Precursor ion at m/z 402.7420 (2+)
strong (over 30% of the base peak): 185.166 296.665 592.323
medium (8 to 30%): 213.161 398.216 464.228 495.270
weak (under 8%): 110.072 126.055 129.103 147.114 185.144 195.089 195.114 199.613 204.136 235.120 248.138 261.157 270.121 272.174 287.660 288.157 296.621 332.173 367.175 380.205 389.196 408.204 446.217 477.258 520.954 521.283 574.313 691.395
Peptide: LVPPHGGK (very high, 99%)
Monoisotopic mass: 803.4654 Da
Precursor error: +5.1 ppm
Matched peaks:
592.323  y6+
296.665  y6++
185.166  a2+
495.270  y5+
398.216  y4+
213.161  b2+
261.157  y3+
110.072  H immonium
248.138  y5++
129.103  y1-H2O+
199.613  y4++
380.205  y4-H2O+
446.217  internal PPHGG
235.120  internal PH
195.089  internal HG
147.114  y1+
195.114  internal PP
389.196  internal PPHG
332.173  internal PPH
691.395  y7+
204.136  y2+

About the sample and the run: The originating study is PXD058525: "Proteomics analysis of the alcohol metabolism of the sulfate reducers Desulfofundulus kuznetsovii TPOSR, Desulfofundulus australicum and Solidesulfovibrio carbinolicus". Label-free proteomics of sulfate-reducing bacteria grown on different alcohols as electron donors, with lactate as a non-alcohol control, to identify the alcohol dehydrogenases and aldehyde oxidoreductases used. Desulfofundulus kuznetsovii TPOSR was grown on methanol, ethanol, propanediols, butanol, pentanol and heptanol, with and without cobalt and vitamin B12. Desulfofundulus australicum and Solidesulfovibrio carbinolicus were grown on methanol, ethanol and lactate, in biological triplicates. Sample details: material: cells; genotype: wild type; treatment: electron donor: ethanol; dose: 20 mM; medium: sulfate basal medium with cobalt and vitamin B12; time: mid-exponential phase. The digesting enzyme was trypsin. Mass spectrometer Orbitrap Exploris 480, fragmentation HCD.